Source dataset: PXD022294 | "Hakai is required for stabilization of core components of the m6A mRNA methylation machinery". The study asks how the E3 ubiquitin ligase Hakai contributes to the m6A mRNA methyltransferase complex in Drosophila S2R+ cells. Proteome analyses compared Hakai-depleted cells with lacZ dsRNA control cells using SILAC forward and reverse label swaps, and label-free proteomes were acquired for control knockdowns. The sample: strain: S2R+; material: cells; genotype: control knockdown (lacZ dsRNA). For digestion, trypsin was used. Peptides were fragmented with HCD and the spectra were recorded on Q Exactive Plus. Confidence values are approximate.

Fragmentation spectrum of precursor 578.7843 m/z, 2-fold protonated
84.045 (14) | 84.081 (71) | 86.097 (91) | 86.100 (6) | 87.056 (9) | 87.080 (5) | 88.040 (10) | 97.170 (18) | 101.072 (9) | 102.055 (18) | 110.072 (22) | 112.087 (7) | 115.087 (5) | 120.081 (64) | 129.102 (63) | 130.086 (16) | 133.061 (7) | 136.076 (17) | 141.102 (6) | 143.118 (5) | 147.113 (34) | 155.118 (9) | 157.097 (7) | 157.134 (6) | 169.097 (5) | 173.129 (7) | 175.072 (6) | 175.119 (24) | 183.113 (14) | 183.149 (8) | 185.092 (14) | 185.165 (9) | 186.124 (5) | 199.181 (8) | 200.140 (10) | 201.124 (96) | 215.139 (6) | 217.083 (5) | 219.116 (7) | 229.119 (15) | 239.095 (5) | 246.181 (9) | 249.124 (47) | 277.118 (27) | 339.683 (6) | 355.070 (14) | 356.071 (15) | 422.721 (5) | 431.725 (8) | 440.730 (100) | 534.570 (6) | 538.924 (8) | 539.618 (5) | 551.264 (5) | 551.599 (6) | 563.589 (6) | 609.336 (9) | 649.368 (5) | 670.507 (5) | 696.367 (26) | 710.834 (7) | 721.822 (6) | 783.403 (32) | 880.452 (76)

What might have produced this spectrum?
FEPSSGYTLR
Estimated probability: 99%
Not ruled out: none

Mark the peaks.
84.045 = imm E-H2O, 86.097 = imm L/I, 102.055 = imm E, 112.087 = imm R-NH3, 120.081 = imm F, 136.076 = imm Y, 157.097 = int PS-CO, 175.072 = int SS, 175.119 = y1, 185.092 = int PS, 215.139 = int TL, 249.124 = a2, 277.118 = b2, 339.683 = y6-H2O(2+), 431.725 = y8-H2O(2+), 440.730 = y8(2+), 609.336 = y5, 696.367 = y6, 783.403 = y7, 880.452 = y8

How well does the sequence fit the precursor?
The calculated value is m/z 578.7853, and the resulting error is -1.7 ppm.

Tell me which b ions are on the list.
b2.

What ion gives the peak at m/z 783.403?
You are looking at y7 at m/z 783.403, which corresponds to the last 7 residues (SSGYTLR), charge 1+.